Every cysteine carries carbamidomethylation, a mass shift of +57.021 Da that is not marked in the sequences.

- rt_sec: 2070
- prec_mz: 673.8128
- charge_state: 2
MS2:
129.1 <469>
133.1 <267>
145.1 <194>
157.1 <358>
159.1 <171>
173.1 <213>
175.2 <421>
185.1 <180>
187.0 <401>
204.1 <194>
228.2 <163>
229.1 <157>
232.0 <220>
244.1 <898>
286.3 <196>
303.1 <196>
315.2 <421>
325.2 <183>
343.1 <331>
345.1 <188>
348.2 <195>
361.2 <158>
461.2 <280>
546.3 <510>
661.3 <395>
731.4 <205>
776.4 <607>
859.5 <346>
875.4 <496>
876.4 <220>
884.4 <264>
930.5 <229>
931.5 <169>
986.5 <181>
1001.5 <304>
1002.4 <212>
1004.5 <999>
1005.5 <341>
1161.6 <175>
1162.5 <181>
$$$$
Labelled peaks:
  157.1 y1-H2O
  159.1 a2
  175.2 y1
  187.0 b2
  244.1 b3
  315.2 a4
  325.2 b4-H2O
  343.1 b4
  546.3 y5
  661.3 y6
  776.4 y7
  875.4 y8
  876.4 y8 iso1
  986.5 y9-H2O
  1004.5 y9
  1005.5 y9 iso1
Match: DAGVEVDDSVANR 99%
Mods: none
Elemental formula: C53H87N17O24
Precursor mass error: +0.0 ppm
Cleavages seen: 8 of 12
Protein match: 3-phosphoshikimate 1-carboxyvinyltransferase (aroA, I7FZ07)
Observed mass: 1345.611 Da
Order not fixed by the main ion series: D1-A2, S9-N12

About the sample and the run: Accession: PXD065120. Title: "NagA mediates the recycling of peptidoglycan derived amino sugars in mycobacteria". This sample is of Mycolicibacterium smegmatis origin. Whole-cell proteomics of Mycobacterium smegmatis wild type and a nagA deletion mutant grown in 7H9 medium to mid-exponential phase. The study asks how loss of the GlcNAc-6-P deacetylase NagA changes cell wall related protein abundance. Recorded for this sample: material: whole cells; medium: Middlebrook 7H9; time: mid-exponential phase (OD600 0.8); genotype: nagA deletion mutant. The proteins underwent trypsin digestion. Acquired on Orbitrap Fusion. Fragment masses are of low resolution, good to about 0.5 m/z.